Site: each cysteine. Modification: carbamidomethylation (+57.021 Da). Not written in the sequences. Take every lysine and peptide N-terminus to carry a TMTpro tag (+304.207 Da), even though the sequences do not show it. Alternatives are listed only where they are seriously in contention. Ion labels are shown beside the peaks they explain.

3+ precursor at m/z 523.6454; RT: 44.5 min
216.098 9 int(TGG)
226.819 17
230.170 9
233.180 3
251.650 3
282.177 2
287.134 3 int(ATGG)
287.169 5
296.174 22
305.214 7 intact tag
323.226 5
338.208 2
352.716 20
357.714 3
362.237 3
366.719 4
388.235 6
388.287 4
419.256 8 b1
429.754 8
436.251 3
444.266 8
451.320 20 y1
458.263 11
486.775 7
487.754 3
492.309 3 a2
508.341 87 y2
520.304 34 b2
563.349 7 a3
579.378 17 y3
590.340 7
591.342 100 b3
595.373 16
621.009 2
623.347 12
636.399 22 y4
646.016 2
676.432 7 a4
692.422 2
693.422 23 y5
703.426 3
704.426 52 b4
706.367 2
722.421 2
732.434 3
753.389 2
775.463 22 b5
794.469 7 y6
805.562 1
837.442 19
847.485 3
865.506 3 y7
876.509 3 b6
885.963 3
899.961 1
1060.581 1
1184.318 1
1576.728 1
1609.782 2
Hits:
- NTALATGGAGK, 0.99
Modified residues: only the fixed ones; Monoisotopic mass: 1567.9179 Da; Backbone bonds with an ion: 10 of 10; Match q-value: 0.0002; Source protein: L-aspartate oxidase (nadB, Q6MIM7); Protein positions: 199-209; Organism: Bdellovibrio bacteriovorus; Precursor neutral mass: 1567.914 Da; Residues the ladder does not order: none
Apparently also in the isolation window: GFNVDHSGK (3+, m/z 523.63): 595.373 y3 | 623.347 b3 | 732.434 y4 | 837.442 b5

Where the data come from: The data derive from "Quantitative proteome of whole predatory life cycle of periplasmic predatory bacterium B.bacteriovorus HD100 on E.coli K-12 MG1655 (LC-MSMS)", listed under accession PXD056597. Sample: Bdellovibrio bacteriovorus HD100. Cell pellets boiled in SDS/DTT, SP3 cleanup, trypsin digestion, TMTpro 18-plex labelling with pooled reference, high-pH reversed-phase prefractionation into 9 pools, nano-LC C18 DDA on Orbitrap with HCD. Recorded for this sample: strain: HD100 and K-12 MG1655; material: cell pellet; genotype: wild type; medium: Ca/HEPES buffer. The digest was prepared with trypsin. Instrument: Orbitrap Fusion Lumos.